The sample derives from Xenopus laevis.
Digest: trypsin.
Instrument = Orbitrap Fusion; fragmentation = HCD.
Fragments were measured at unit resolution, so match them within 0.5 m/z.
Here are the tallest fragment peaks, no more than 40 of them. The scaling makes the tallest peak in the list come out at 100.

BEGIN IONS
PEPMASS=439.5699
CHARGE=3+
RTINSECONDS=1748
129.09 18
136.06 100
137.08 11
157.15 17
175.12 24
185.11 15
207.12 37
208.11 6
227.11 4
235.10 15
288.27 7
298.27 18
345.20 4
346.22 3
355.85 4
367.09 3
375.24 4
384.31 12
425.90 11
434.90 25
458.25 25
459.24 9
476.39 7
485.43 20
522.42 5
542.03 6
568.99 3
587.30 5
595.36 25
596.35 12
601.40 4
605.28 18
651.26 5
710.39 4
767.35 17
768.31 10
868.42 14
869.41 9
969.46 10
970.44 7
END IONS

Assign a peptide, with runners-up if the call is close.
- YALTTGDHGIIR (confident)

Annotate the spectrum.
imm Y 136.06, y1-H2O 157.15, y1 175.12, a2 207.12, b2 235.10, y2 288.27, y5²⁺ 298.27, y7-H2O²⁺ 375.24, y7²⁺ 384.31, y8-H2O²⁺ 425.90, y8²⁺ 434.90, y4 458.25, y4 iso1 459.24, y9-H2O²⁺ 476.39, y9²⁺ 485.43, y10²⁺ 542.03, y5 595.36, y5 iso1 596.35, y6 710.39, y7 767.35, y7 iso1 768.31, y8 868.42, y8 iso1 869.41, y9 969.46, y9 iso1 970.44

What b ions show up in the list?
b2.

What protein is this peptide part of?
Coatomer subunit alpha (copa.L, A0A8J0TIC5), residues 567 to 578 (shared; other genes: 3).